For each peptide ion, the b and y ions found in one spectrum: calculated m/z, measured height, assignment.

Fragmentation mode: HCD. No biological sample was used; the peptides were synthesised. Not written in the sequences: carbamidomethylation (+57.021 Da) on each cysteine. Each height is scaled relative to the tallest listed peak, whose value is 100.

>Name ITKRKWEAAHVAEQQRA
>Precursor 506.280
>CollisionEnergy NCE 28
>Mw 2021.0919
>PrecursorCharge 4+
│ ProductMz │ Abund │ Annotation │
│ 215.1390 │ 3.52 │ b2+ │
│ 246.1561 │ 1.83 │ y2+ │
│ 251.6402 │ 0.81 │ y4++ │
│ 314.2187 │ 1.97 │ b5++ │
│ 316.1616 │ 1.15 │ y5++ │
│ 351.6801 │ 2.53 │ y6++ │
│ 374.2146 │ 6.95 │ y3+ │
│ 401.2143 │ 6.93 │ y7++ │
│ 407.2583 │ 1.47 │ b6++ │
│ 407.8999 │ 23.32 │ b10+++ │
│ 440.9227 │ 13.32 │ b11+++ │
│ 464.6017 │ 15.52 │ b12+++ │
│ 469.7438 │ 4.06 │ y8++ │
│ 471.7796 │ 2.15 │ b7++ │
│ 502.2732 │ 46.83 │ y4+ │
│ 505.2623 │ 1.06 │ y9++ │
│ 507.6159 │ 13.11 │ b13+++ │
│ 540.7809 │ 3.95 │ y10++ │
│ 542.8167 │ 7.60 │ b9++ │
│ 550.3021 │ 1.52 │ b14+++ │
│ 560.6290 │ 2.25 │ y14+++ │
│ 603.3273 │ 36.96 │ y15+++ │
│ 605.3022 │ 4.83 │ y11++ │
│ 611.3462 │ 100.00 │ b10++ │
│ 627.4301 │ 1.53 │ b5+ │
│ 631.3158 │ 38.70 │ y5+ │
│ 637.0099 │ 72.75 │ y16+++ │
│ 660.8804 │ 8.25 │ b11++ │
│ 696.3989 │ 2.53 │ b12++ │
│ 698.3419 │ 3.02 │ y12++ │
│ 702.3529 │ 47.58 │ y6+ │
│ 760.9202 │ 2.40 │ b13++ │
│ 801.4213 │ 7.85 │ y7+ │
END

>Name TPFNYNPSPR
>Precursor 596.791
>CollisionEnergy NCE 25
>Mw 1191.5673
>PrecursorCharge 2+
│ ProductMz │ Abund │ Annotation │
│ 175.1190 │ 3.08 │ y1+ │
│ 199.1077 │ 21.01 │ b2+ │
│ 272.1717 │ 8.09 │ y2+ │
│ 346.1761 │ 12.68 │ b3+ │
│ 359.2037 │ 1.93 │ y3+ │
│ 456.2565 │ 60.50 │ y4+ │
│ 460.2191 │ 14.47 │ b4+ │
│ 497.7407 │ 13.04 │ y8++ │
│ 546.2671 │ 100.00 │ y9++ │
│ 570.2994 │ 41.31 │ y5+ │
│ 623.2824 │ 9.88 │ b5+ │
│ 733.3628 │ 38.84 │ y6+ │
│ 737.3253 │ 15.27 │ b6+ │
│ 834.3781 │ 1.30 │ b7+ │
│ 847.4057 │ 54.79 │ y7+ │
│ 921.4101 │ 3.41 │ b8+ │
│ 994.4741 │ 55.22 │ y8+ │
│ 1091.5269 │ 5.61 │ y9+ │
END

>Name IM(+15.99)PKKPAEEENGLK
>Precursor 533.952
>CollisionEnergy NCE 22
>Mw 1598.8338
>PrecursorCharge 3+
│ ProductMz │ Abund │ Annotation │
│ 147.1128 │ 1.80 │ y1+ │
│ 261.1267 │ 20.87 │ b2+ │
│ 391.7333 │ 0.62 │ b7++ │
│ 431.2613 │ 0.93 │ y4+ │
│ 493.7431 │ 2.86 │ y9++ │
│ 520.7759 │ 0.40 │ b9++ │
│ 557.7906 │ 3.10 │ y10++ │
│ 560.3038 │ 0.89 │ y5+ │
│ 585.2972 │ 0.47 │ b10++ │
│ 614.3694 │ 0.70 │ b5+ │
│ 621.8381 │ 0.53 │ y11++ │
│ 642.3187 │ 0.48 │ b11++ │
│ 670.3644 │ 100.00 │ y12++ │
│ 689.3464 │ 1.08 │ y6+ │
│ 727.3714 │ 2.98 │ b13++ │
│ 743.8821 │ 1.39 │ y13++ │
│ 818.3890 │ 1.17 │ y7+ │
│ 986.4789 │ 2.66 │ y9+ │
END

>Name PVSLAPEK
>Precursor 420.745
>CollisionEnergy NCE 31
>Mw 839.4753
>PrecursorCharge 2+
│ ProductMz │ Abund │ Annotation │
│ 147.1128 │ 21.30 │ y1+ │
│ 197.1284 │ 34.40 │ b2+ │
│ 276.1554 │ 4.46 │ y2+ │
│ 284.1605 │ 10.72 │ b3+ │
│ 373.2082 │ 100.00 │ y3+ │
│ 397.2445 │ 4.36 │ b4+ │
│ 444.2453 │ 24.88 │ y4+ │
│ 468.2816 │ 8.89 │ b5+ │
│ 557.3293 │ 6.48 │ y5+ │
│ 565.3344 │ 0.81 │ b6+ │
│ 644.3614 │ 90.62 │ y6+ │
│ 694.3770 │ 0.69 │ b7+ │
│ 743.4298 │ 31.32 │ y7+ │
END

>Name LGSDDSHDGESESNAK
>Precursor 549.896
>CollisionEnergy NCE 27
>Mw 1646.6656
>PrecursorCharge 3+
│ ProductMz │ Abund │ Annotation │
│ 147.1128 │ 1.57 │ y1+ │
│ 171.1128 │ 11.85 │ b2+ │
│ 218.1499 │ 0.80 │ y2+ │
│ 258.1448 │ 1.18 │ b3+ │
│ 318.1534 │ 0.69 │ y6++ │
│ 332.1928 │ 0.37 │ y3+ │
│ 356.6485 │ 0.73 │ b7++ │
│ 373.1718 │ 0.71 │ b4+ │
│ 414.1619 │ 0.79 │ b8++ │
│ 419.2249 │ 2.03 │ y4+ │
│ 488.1987 │ 0.91 │ b5+ │
│ 507.1940 │ 1.22 │ b10++ │
│ 537.2283 │ 2.14 │ y10++ │
│ 548.2675 │ 1.33 │ y5+ │
│ 580.7444 │ 6.85 │ y11++ │
│ 635.2995 │ 3.78 │ y6+ │
│ 638.2578 │ 6.16 │ y12++ │
│ 695.7713 │ 7.10 │ y13++ │
│ 739.2873 │ 46.97 │ y14++ │
│ 764.3421 │ 0.64 │ y7+ │
│ 767.7980 │ 100.00 │ y15++ │
│ 821.3635 │ 3.82 │ y8+ │
│ 936.3905 │ 3.63 │ y9+ │
│ 1073.4495 │ 0.81 │ y10+ │
END